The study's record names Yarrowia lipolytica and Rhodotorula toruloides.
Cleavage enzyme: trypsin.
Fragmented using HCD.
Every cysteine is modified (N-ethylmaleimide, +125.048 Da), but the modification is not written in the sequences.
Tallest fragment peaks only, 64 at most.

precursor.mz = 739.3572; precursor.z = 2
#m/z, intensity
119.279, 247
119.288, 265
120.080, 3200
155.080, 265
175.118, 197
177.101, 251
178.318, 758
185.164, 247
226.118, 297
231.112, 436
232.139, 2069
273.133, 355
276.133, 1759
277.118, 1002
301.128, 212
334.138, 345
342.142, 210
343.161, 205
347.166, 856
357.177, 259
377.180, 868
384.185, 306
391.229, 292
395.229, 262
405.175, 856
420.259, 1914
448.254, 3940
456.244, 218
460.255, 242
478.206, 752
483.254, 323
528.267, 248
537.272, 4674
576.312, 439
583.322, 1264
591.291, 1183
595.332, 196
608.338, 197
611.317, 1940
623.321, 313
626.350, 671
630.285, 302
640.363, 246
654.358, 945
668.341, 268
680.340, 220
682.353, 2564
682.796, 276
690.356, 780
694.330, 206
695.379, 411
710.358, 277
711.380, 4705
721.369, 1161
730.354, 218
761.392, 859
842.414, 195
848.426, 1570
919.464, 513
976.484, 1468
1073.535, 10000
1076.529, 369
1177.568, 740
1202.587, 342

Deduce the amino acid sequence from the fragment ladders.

A neutral mass of 1476.700 Da follows from the precursor at m/z 739.3572 with charge 2+.

The y series is read from the C-terminus and starts from water plus a proton (19.018):
y1 175.118: +156.100 = R
y2 232.139: +57.021 = G
y3 347.166: +115.027 = perhaps D
y4 478.206: +131.040 = M
y5 591.291: +113.085 = L/I
y6 690.356: +99.065 = V
y7 761.392: +71.036 = A
y8 848.426: +87.034 = S
y9 919.464: +71.038 = A
y10 976.484: +57.020 = G
y11 1073.535: +97.051 = P
y12 1202.587: +129.052 = E
Beyond the last y ion, up to the whole peptide (MH+): 275.12 = maybe F + Q, or K + M(+15.99); order not shown

b ions read from the N-terminal end; the starting point is a proton (1.007):
b? 276.133: +275.126 = maybe F + Q, or K + M(+15.99); order not shown
b? 405.175: +129.042 = E
b? 630.285: +225.110 = maybe P + Q; order not shown

Result: [275.126]EPGASAVLM[115.027]GR, incomplete where a mass is shown. Leu and Ile weigh the same, so both are written L.

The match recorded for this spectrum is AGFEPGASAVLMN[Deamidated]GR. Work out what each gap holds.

AGF weighs 275.127, for the gap of 275.126.
N[Deamidated] weighs 115.027, for the gap of 115.027.
Calculated mass 1476.703 Da; observed 1476.700 Da.

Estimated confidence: very high
Fragment assignments: immonium F = 120.08; PG internal = 155.08; y1+ = 175.12; PGA internal = 226.12; y2+ = 232.14; b3+ = 276.13; FE internal = 277.12; GFE internal = 334.14; y3+ = 347.17; a4+ = 377.18; PGASA internal = 384.19; b4+ = 405.18; y4+ = 478.21; PGASAV internal = 483.25; y11-H2O++ = 528.27; y11++ = 537.27; y5+ = 591.29; b7+ = 630.29; y6+ = 690.36; p-H2O++ = 730.35; y7+ = 761.39; y8+ = 848.43; y9+ = 919.46; y10+ = 976.48; y11+ = 1073.54; y12+ = 1202.59